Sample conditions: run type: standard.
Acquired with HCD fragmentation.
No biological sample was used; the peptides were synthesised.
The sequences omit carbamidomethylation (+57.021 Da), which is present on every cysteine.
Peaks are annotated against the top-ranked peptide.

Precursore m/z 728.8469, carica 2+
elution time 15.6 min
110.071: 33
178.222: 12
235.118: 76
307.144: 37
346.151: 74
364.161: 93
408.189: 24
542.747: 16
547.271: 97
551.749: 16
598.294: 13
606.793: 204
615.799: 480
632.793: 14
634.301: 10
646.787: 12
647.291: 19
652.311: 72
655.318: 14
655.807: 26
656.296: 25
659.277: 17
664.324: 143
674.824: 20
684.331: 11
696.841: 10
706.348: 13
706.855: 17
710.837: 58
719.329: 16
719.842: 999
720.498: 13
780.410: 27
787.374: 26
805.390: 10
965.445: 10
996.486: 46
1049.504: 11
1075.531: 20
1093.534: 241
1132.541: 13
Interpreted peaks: 307.144 (y2 +CK); 408.189 (y3 +T); 652.311 (y5 +PF); 780.410 (y6 +K); 996.486 (y8 +SE); 1093.534 (y9 +P); 547.271 (y9++); 615.799 (y10++ +H); 664.324 (y11++ +P); 364.161 (b3 +EPH); 805.390 (b7); 1049.504 (b9 +PF); 634.301 (y5-H2O); 1075.531 (y9-H2O); 606.793 (y10-H2O++); 655.318 (y11-H2O++); 346.151 (b3-H2O); 659.277 (b6-H2O); 787.374 (b7-H2O); 1132.541 (b10-H2O); 646.787 (b11-H2O++); 719.842 (precursor-H2O++); 235.118 (internal-PH); 110.071 (H immonium)
First choice: EPHPSEKPFTCK, 0.99
Monoisotopic mass: 1455.6816 Da
Error: -1.6 ppm
Bonds covered: 8 of 11